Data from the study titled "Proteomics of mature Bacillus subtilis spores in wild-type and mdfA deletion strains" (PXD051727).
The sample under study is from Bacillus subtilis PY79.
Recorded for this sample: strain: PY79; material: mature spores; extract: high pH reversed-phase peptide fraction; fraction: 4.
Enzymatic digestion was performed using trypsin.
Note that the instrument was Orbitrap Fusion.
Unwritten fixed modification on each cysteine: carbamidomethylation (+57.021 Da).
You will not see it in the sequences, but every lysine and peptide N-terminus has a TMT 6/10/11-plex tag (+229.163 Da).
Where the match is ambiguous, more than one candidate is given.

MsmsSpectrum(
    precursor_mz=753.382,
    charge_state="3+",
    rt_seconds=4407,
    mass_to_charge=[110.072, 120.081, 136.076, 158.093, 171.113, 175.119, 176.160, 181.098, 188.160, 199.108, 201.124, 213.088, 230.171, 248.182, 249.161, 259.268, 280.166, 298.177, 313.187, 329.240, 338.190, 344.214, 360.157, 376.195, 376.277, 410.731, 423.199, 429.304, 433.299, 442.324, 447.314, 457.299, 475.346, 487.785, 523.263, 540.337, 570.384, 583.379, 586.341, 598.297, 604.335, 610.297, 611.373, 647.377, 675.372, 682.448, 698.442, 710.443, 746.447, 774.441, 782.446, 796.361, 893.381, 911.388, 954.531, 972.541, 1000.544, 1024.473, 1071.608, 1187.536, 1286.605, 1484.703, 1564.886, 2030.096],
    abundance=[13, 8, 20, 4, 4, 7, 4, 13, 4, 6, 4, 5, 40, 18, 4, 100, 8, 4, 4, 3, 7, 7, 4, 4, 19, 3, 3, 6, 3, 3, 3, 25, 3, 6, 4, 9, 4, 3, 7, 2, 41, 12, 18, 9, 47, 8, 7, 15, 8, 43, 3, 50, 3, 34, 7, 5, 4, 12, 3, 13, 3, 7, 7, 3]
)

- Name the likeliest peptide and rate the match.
  NIM(ox)AVPTVYLN(deam)GESFGSGR
Estimated probability: 99%

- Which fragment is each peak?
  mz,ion
120.081,immonium F
136.076,immonium Y
158.093,y1-NH3
171.113,int AV
175.119,y1
181.098,int PT-H2O
199.108,int PT
201.124,int TV
230.171,cleaved tag
280.166,int VPT-H2O
298.177,int VPT
344.214,b1
376.195,y4
429.304,a2
457.299,b2
523.263,y5
540.337,b3-CH4SO
604.335,b3
610.297,y6
611.373,b4-CH4SO
647.377,a4
675.372,b4
710.443,b5-CH4SO
746.447,a5
774.441,b5
796.361,y8
893.381,y9-H2O
911.388,y9
954.531,b7-H2O
972.541,b7
1024.473,y10
1071.608,b8
1187.536,y11
1286.605,y12
1484.703,y14

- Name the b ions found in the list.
  b1, b2, b3, b4, b5, b7 and b8.